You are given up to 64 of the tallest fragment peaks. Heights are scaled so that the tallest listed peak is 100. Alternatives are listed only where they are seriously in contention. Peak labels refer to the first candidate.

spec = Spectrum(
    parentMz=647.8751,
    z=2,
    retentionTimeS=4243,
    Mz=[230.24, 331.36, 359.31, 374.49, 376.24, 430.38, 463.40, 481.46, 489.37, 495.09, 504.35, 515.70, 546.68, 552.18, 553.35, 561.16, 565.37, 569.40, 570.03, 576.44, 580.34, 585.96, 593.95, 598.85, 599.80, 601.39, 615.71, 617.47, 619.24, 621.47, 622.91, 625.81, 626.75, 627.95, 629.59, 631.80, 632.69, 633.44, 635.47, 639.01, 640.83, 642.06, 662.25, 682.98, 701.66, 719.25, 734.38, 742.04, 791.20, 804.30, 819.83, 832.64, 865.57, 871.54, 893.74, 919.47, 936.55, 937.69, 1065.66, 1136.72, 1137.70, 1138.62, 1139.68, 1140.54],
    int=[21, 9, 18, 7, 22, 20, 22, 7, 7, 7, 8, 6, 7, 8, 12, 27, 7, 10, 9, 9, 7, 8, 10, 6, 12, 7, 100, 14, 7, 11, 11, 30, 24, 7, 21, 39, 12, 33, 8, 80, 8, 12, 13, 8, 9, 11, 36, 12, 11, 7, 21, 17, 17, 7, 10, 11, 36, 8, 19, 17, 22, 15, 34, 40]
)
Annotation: prec-H2O++ (639.01); y7+ (936.55); y5+ (734.38); y4+ (633.44); b3+ (561.16); y2+ (463.40); y1+ (376.24); b2+ (430.38); b1+ (359.31); b6+ (832.64); y6+ (865.57); b4+ (662.25); b7+ (919.47); b5+ (719.25); a1+ (331.36); y3+ (576.44); y7+ M+1 (937.69)
Match: (+229.16)-EAMTGISK(+229.16) - high
Monoisotopic mass: 1293.7368 Da
Share of listed intensity explained: 36%
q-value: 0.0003
Protein: Conserved oligomeric Golgi complex subunit 4 (PAPYR_4903, A0ABQ8UP54)

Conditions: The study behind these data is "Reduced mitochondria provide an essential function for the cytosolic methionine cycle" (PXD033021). Sample source (organism): Paratrimastix pyriformis. Sample conditions: material: cells; tmt channels: differential centrifugation subcellular fractions (LOPIT). Digestion of the proteins employed trypsin. These are CID spectra acquired on Orbitrap Fusion. The fragment scans are low resolution (about ±0.5 m/z).